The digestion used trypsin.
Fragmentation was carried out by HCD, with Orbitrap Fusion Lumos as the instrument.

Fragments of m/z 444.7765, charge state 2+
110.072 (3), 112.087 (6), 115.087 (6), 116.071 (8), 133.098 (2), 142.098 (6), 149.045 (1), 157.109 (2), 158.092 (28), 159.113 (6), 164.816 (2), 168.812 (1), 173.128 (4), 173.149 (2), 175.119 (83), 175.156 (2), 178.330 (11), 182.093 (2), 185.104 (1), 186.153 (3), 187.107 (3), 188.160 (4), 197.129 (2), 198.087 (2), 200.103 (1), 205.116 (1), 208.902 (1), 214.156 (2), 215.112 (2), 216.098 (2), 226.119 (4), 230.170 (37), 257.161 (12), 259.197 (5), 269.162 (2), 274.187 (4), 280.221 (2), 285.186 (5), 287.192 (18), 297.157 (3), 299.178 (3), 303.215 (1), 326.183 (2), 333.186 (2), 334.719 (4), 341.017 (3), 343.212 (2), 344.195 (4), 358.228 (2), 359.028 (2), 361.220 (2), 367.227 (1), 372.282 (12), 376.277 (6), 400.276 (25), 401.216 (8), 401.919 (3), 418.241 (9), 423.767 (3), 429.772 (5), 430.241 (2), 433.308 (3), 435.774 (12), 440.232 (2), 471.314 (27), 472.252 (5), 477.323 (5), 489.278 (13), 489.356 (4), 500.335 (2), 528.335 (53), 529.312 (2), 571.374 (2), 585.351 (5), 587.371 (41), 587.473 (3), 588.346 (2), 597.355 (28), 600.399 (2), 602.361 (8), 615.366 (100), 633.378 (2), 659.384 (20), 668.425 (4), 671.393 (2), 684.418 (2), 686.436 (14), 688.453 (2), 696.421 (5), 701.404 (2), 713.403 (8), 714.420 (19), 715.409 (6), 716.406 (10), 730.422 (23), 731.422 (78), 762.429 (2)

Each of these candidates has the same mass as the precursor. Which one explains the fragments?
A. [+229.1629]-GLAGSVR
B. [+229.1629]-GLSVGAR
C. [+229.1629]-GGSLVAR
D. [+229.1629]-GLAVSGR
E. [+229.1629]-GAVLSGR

Answer: A
Series b and y, matched ions: 11 for A, 5 for B, 3 for C, 7 for D and 4 for E.

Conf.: 0.99
Peaks accounted for: 175.119 y1, 274.187 y2, 361.220 y3, 418.241 y4, 489.278 y5, 602.361 y6, 287.192 b1, 400.276 b2, 471.314 b3, 528.335 b4, 615.366 b5, 157.109 y1-H2O, 158.092 y1-NH3, 257.161 y2-NH3, 343.212 y3-H2O, 344.195 y3-NH3, 401.216 y4-NH3, 472.252 y5-NH3, 597.355 b5-H2O, 696.421 b6-H2O, 259.197 a1, 372.282 a2, 587.371 a5, 435.774 p-H2O++, 159.113 int. SV-CO, 187.107 int. SV, 198.087 int. AGS-H2O, 216.098 int. AGS, 112.087 immonium R-NH3, 230.170 tag ion